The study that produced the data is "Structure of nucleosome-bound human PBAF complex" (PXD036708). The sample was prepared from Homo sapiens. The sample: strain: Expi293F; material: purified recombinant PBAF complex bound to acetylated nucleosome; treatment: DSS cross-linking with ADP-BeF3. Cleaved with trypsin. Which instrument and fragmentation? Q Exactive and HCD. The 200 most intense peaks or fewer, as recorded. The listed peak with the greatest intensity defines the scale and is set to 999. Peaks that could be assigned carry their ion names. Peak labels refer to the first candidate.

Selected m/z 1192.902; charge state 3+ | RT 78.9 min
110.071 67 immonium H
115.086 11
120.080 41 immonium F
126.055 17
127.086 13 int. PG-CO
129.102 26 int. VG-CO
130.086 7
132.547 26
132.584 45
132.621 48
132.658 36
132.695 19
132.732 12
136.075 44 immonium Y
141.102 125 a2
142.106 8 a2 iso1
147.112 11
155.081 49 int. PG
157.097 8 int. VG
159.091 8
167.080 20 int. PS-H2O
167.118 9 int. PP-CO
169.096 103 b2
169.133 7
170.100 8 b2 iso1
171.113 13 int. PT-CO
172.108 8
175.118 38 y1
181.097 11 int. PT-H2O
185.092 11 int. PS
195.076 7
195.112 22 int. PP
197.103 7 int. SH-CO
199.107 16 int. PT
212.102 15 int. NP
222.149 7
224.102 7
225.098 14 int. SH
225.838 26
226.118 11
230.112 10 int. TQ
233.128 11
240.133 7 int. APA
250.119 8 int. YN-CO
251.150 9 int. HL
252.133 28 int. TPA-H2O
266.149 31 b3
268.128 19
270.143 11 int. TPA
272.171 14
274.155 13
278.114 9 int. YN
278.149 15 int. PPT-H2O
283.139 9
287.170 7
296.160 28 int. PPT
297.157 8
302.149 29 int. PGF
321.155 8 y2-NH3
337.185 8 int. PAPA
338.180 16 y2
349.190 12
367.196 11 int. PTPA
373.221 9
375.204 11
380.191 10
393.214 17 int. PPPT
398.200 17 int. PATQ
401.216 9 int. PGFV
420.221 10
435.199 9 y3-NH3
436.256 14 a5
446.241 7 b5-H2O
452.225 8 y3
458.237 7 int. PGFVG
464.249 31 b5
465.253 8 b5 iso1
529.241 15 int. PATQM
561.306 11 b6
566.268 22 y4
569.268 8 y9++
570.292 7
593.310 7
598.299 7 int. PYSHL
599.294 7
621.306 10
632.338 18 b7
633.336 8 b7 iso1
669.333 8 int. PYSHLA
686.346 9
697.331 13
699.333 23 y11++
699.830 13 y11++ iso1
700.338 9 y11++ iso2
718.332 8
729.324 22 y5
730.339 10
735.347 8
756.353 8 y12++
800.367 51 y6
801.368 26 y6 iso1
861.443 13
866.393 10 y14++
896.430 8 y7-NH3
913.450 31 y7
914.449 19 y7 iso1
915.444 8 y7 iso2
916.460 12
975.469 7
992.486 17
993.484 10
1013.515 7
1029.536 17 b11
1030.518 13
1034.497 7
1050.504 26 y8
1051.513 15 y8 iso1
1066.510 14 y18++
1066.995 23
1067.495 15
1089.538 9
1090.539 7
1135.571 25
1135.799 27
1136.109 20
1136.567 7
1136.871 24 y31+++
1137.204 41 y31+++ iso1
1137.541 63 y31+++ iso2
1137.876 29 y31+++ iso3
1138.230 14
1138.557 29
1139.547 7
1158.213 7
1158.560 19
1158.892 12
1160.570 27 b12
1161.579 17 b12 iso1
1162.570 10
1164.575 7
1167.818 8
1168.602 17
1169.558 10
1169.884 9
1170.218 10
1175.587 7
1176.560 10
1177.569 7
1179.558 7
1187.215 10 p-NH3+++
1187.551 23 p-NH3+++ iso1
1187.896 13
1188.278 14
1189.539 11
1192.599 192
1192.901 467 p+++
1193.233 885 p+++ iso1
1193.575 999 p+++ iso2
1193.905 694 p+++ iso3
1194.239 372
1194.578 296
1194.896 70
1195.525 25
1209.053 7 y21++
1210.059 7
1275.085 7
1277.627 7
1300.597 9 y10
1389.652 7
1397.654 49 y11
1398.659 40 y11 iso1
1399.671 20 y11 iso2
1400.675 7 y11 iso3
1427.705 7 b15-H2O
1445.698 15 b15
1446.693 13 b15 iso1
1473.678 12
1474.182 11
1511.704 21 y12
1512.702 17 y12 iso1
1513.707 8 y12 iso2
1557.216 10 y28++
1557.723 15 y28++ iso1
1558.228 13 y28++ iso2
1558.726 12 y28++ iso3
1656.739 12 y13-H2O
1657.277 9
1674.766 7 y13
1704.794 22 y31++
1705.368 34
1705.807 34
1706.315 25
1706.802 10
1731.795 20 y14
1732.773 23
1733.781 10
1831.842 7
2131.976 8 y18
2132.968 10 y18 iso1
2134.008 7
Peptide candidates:
#1 APPPTPAPATQMPSTPGFVGYNPYSHLAYNNYR | 99%
Mods: none | Calculated monoisotopic mass: 3575.6932 Da | Bond coverage: 22 of 32 | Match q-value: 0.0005 | Protein match: SWI/SNF-related matrix-associated actin-dependent regulator of chromatin subfamily E member 1 (SMARCE1, Q969G3) | Species: Homo sapiens | Observed mass: 3575.684 Da | Peptide ends: one end was not made by the enzyme